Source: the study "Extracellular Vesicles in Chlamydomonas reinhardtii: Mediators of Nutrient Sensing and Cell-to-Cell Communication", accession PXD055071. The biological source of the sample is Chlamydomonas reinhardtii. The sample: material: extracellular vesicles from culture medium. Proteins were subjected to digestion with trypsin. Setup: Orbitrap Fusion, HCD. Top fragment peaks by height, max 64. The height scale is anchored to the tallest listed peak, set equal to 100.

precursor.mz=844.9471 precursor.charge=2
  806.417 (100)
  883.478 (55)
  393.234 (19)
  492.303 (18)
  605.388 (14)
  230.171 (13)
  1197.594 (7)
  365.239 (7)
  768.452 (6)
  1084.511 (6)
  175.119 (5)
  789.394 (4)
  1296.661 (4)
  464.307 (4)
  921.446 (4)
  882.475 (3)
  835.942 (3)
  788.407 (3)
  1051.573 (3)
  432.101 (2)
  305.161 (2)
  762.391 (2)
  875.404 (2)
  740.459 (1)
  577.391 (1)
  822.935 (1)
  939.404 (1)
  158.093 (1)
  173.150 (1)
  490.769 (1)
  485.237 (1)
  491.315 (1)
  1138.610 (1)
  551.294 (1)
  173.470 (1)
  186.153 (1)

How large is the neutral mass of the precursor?
Evaluating 2 × (m/z − 1.00728) gives 1687.880 Da.

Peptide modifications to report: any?
Affirmative: a TMT 6/10/11-plex tag on the N-terminus.

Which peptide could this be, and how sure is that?
(tmt)-YVLYDPASTQFR
Est. probability: 99%

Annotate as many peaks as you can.
806.417 (y7) | 883.478 (b5) | 393.234 (b1) | 492.303 (b2) | 605.388 (b3) | 230.171 (whole tag) | 1197.594 (y10) | 365.239 (a1) | 768.452 (b4) | 1084.511 (y9) | 175.119 (y1) | 789.394 (y7-NH3) | 1296.661 (y11) | 464.307 (a2) | 921.446 (y8) | 835.942 (prec-H2O++) | 788.407 (y7-H2O) | 1051.573 (b7) | 305.161 (y2-NH3) | 740.459 (a4) | 577.391 (a3) | 158.093 (y1-NH3) | 485.237 (int. PASTQ) | 1138.610 (b8) | 551.294 (y4)

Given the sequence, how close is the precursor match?
Compared with the calculated m/z (844.9459), the error amounts to +1.4 ppm.